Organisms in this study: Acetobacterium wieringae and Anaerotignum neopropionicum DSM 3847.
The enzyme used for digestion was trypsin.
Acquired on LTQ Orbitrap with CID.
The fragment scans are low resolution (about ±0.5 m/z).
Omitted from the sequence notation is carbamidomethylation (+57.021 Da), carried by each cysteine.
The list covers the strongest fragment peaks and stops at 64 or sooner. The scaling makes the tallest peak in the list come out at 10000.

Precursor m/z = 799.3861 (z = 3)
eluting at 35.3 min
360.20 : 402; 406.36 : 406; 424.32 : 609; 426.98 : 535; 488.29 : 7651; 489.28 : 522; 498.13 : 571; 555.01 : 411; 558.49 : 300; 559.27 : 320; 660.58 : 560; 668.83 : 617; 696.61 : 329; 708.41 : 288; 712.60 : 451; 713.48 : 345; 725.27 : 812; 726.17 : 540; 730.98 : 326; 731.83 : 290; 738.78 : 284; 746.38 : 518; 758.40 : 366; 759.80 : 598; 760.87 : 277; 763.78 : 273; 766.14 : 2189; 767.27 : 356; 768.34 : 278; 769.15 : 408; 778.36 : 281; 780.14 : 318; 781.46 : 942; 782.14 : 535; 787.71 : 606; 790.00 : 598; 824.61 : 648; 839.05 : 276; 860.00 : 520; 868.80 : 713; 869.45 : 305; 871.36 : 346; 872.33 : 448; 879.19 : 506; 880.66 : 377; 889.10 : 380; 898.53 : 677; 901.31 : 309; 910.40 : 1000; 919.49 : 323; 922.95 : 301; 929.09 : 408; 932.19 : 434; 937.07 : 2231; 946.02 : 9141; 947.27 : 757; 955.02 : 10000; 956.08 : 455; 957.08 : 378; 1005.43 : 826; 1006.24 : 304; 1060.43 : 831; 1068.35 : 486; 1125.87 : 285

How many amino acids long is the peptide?
21 amino acid residues.

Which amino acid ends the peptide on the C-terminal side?
Lysine, written K.

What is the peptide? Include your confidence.
CPYISEESKELLSEATAPPM[Oxidation]K, confident, 99%

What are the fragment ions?
488.29 [y4]; 489.28 [y4 iso1]; 559.27 [y5]; 725.27 [b12^2]; 910.40 [b16-18^2]; 946.02 [b17-18^2]; 955.02 [b17^2]; 1060.43 [y10]

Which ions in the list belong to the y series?
y4, y5 and y10.

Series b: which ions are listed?
b12 and b17.